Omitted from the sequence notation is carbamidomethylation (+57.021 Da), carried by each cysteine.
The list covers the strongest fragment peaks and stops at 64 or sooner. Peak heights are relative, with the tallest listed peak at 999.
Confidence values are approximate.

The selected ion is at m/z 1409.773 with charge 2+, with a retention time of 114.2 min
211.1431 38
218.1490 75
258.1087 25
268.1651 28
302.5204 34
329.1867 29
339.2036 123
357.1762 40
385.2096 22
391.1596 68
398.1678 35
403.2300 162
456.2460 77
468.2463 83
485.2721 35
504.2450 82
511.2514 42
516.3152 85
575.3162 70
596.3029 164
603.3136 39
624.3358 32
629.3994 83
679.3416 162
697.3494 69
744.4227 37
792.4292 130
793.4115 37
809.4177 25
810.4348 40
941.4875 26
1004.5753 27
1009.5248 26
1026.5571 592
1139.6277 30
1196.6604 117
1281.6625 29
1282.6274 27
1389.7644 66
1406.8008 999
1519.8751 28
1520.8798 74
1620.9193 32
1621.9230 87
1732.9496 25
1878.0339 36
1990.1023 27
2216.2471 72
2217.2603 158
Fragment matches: 218.1490 y2, 403.2300 y4, 516.3152 y5, 629.3994 y6, 744.4227 y7, 1026.5571 y10, 1139.6277 y11, 1196.6604 y12, 1406.8008 y14, 1519.8751 y15, 1620.9193 y16, 1878.0339 y18, 2216.2471 y21, 385.2096 b4, 456.2460 b5, 603.3136 b6, 329.1867 y3-NH3, 1009.5248 y10-NH3, 1389.7644 y14-NH3, 1281.6625 b12-H2O, 1282.6274 b12-NH3, 575.3162 a6, 211.1431 internal PI, 258.1087 internal QE, 268.1651 internal PLG, 339.2036 internal PIQ, 357.1762 internal QDI, 398.1678 internal PGQD, 468.2463 internal PIQE, 511.2514 internal PGQDI, 596.3029 internal PIQEQ, 624.3358 internal PGQDII, 697.3494 internal PIQEQT, 2217.2603 y21 M+1
Proposed sequence: GIVDAFPIQEQTIPLGLPGQDIIGQAK [secure, 99%]
Mods: none | Chemical formula: C128H208N32O39 | Calculated monoisotopic mass: 2817.5276 Da | Bonds covered: 15 of 26 | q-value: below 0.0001

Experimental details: Sample organism: Microbacterium sp. Experimental condition: strain: HG3. Enzyme used for proteolysis: trypsin. The spectra were recorded on Q Exactive HF.